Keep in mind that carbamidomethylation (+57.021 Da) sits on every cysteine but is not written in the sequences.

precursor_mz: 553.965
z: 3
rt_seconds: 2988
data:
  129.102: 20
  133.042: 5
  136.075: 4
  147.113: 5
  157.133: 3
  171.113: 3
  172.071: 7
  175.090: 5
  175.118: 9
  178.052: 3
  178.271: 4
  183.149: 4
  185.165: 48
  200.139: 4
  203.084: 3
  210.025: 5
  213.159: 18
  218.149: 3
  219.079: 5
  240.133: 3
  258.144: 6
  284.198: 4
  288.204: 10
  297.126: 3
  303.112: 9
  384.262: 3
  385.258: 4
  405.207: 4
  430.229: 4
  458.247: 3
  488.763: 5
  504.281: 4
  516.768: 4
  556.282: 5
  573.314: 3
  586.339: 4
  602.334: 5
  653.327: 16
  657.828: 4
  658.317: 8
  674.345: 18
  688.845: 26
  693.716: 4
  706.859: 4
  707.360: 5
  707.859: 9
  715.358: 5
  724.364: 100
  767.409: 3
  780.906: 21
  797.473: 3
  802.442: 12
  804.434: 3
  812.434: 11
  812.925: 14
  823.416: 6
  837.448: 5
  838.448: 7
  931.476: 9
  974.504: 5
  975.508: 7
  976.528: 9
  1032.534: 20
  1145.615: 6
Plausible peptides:
1. VLAACLTEKGAEELR (confidence 90%)
Calculated mass: 1658.8662 Da | Intensity explained: 60% | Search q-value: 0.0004
Interpreted peaks: [(175.118, "y1"), (288.204, "y2"), (674.345, "y6"), (802.442, "y7"), (931.476, "y8"), (1032.534, "y9"), (516.768, "y9^2+"), (1145.615, "y10"), (573.314, "y10^2+"), (653.327, "y11^2+"), (688.845, "y12^2+"), (724.364, "y13^2+"), (780.906, "y14^2+"), (213.159, "b2"), (284.198, "b3"), (715.358, "y13-H2O^2+"), (185.165, "a2"), (240.133, "internal-EK-H2O"), (258.144, "internal-EK"), (303.112, "internal-AAC"), (133.042, "immonium C(cam)")]
Another precursor seems to contribute: MAGVKVPLVAMHHAYVVTER, charge 4, m/z 552.80; its peaks: b2 203.084, y3 405.207, y4 504.281, b6 586.339, y7 837.448, y8 974.504

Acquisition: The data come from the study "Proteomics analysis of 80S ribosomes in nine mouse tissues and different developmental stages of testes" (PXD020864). The specimen is from Mus musculus. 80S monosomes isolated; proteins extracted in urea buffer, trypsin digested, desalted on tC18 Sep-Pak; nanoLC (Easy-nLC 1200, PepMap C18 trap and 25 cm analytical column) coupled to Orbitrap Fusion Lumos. Conditions of this sample: material: liver; time: adult; extract: 80S ribosome (monosome) proteins. Cleaved with trypsin. MS2 spectra: HCD, acquired on Orbitrap Fusion Lumos.